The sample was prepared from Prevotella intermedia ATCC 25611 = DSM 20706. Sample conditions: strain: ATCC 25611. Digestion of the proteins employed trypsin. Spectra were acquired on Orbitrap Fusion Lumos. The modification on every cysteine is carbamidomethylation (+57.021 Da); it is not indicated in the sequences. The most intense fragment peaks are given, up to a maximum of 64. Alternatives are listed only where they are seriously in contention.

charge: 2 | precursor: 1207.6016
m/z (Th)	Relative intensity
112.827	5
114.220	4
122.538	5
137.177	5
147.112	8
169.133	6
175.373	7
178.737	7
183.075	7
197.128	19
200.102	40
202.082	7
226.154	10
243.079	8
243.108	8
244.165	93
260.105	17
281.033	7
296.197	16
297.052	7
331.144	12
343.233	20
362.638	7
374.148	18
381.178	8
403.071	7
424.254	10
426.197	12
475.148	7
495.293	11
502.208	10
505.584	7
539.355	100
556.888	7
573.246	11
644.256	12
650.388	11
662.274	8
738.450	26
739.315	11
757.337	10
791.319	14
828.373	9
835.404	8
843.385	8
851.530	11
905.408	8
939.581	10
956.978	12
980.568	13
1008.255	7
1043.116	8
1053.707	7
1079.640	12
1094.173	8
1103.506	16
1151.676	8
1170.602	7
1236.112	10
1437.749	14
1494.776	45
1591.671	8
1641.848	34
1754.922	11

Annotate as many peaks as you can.
147.112: y1; 244.165: y2; 343.233: y3; 539.355: y5; 738.450: y7; 851.530: y8; 980.568: y9; 1079.640: y10; 1437.749: y14; 1494.776: y15; 1641.848: y16; 1754.922: y17; 200.102: b2; 331.144: b3; 573.246: b5; 226.154: y2-H2O; 650.388: y6-NH3; 183.075: b2-NH3; 169.133: internal PV-CO; 197.128: internal PV; 202.082: internal NS; 243.108: internal QN; 260.105: internal QM; 296.197: internal PVV; 374.148: internal MQN; 424.254: internal QPVV; 502.208: internal QMQN

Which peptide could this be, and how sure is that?
AQMQNSLFGGDDAVEIAQPVVPK (0.99)

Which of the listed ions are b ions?
b2, b3 and b5.